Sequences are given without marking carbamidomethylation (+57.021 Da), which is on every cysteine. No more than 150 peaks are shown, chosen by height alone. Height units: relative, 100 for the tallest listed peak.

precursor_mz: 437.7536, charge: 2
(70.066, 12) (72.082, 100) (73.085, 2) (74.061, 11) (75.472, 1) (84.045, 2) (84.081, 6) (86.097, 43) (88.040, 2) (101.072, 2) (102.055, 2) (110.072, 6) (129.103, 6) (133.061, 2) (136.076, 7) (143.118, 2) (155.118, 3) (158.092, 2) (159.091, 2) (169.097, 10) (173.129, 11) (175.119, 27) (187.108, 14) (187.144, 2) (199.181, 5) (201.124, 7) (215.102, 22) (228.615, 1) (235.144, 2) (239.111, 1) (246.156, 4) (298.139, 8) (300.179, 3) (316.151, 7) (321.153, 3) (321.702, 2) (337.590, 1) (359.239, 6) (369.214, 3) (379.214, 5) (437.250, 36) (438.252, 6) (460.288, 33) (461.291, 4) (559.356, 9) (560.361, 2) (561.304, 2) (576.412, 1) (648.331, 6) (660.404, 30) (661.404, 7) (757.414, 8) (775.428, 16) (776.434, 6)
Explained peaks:
- y1 +R, 175.12
- y2 +A, 246.16
- y3 +L, 359.24
- y4 +T, 460.29
- y5 +V, 559.36
- y6 +T, 660.40
- y7 +D, 775.43
- b2 +VD, 215.10
- b3 +T, 316.15
- y1-NH3, 158.09
- y6-H2O^2, 321.70
- y7-H2O, 757.41
- y7-H2O^2, 379.21
- b3-H2O, 298.14
- a2, 187.11
- TV-CO internal, 173.13
- TV internal, 201.12
- imm V, 72.08
- imm T, 74.06
- imm L/I, 86.10
- imm D, 88.04
- imm V M+1, 73.09
- y4 M+1, 461.29
- y5 M+1, 560.36
- y6 M+1, 661.40
- y7 M+1, 776.43
Candidate sequences:
- VDTVTLAR [high, 99%]
PTMs: none
Elemental formula: C37H67N11O13
Calculated mass: 873.4920 Da
Intensity explained: 74%
Bond coverage: 7 of 7
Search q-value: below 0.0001

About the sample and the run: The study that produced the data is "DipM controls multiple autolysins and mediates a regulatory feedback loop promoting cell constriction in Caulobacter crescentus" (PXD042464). The sample was prepared from Caulobacter vibrioides. The study maps protein interaction partners of the cell-division regulator DipM and its autolysin targets in Caulobacter crescentus by crosslinking co-immunoprecipitation and mass spectrometry. These runs belong to the SdpA-FLAG bait experiment, in which the FLAG-tagged lytic transglycosylase SdpA is compared with an untagged SdpA control strain. Sample details: strain: NA1000 derivative; material: cells; extract: anti-FLAG co-immunoprecipitation after formaldehyde crosslinking. The digesting enzyme was trypsin. Which instrument and fragmentation? Q Exactive Plus and HCD.